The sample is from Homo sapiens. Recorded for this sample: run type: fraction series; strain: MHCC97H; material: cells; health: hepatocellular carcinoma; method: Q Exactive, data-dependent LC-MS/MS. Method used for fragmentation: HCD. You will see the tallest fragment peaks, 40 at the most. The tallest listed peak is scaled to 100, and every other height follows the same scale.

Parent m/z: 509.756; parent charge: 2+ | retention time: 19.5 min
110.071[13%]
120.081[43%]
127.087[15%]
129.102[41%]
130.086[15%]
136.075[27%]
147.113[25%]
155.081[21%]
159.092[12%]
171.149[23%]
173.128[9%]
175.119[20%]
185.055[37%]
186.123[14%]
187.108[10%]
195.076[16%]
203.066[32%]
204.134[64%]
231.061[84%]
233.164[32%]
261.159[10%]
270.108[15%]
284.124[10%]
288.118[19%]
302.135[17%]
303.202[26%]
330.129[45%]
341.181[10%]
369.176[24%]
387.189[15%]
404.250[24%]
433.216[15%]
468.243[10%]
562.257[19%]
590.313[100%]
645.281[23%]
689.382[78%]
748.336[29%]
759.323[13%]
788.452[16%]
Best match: DDVVGETVGK (prob. 0.99)
Modified residues: none
Theoretical neutral mass: 1017.4979 Da
Intensity explained: 60%
Bonds covered: 7 of 9
From protein: Microtubule-associated protein 4 (MAP4, P27816)
Protein's organism: Homo sapiens
Observed mass: 1017.497 Da
Marked peaks: 129.102 y(1)-H2O+, 130.086 y(1)-NH3+, 147.113 y(1)+, 186.123 y(2)-H2O+, 187.108 y(2)-NH3+, 203.066 a(2)+, 204.134 y(2)+, 231.061 b(2)+, 270.108 internal GET-H2O, 288.118 internal GET, 302.135 a(3)+, 303.202 y(3)+, 330.129 b(3)+, 387.189 internal VGET, 404.250 y(4)+, 590.313 y(6)+, 689.382 y(7)+, 788.452 y(8)+